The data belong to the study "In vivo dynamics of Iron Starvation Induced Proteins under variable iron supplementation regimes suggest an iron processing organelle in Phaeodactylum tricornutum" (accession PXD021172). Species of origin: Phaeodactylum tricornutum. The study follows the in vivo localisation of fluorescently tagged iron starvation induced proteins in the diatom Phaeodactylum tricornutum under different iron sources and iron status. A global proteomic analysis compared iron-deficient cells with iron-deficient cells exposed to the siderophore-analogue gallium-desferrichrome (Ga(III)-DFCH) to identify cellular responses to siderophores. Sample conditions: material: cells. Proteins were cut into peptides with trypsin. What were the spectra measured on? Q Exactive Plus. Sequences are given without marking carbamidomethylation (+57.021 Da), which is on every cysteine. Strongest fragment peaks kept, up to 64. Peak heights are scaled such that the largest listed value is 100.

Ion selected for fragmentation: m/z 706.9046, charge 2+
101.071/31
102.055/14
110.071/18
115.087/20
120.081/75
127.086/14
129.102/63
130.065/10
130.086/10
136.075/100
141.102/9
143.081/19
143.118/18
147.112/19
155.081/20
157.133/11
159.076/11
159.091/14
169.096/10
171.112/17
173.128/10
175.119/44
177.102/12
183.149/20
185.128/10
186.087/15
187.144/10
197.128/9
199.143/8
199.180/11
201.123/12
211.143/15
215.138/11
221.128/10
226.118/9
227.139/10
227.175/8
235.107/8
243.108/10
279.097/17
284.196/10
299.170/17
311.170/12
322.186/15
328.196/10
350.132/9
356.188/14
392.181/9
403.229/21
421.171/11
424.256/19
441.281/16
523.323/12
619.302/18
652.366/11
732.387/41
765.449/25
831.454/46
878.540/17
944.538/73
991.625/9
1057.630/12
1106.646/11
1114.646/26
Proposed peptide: LGQGILVLTDVER
ID confidence: strong, 90%
Intensity explained: 36%
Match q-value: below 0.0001
Source protein: ATP-dependent RNA helicase (PTTT1_LOCUS31719, A0A8J9X6I7)
Location: 348-360
Order not shown by the fragments: L1-G2, T9-D10, V11-E12
Fragment annotation:
y1: 175.119
y3: 403.229
y5: 619.302
y6: 732.387
y7: 831.454
y8: 944.538
y9: 1057.630
y10: 1114.646
b2: 171.112
b3: 299.170
b4: 356.188
b9-NH3: 878.540
a2: 143.118
a4: 328.196
GQG internal: 243.108
GIL internal: 284.196
imm(Q): 101.071
imm(E): 102.055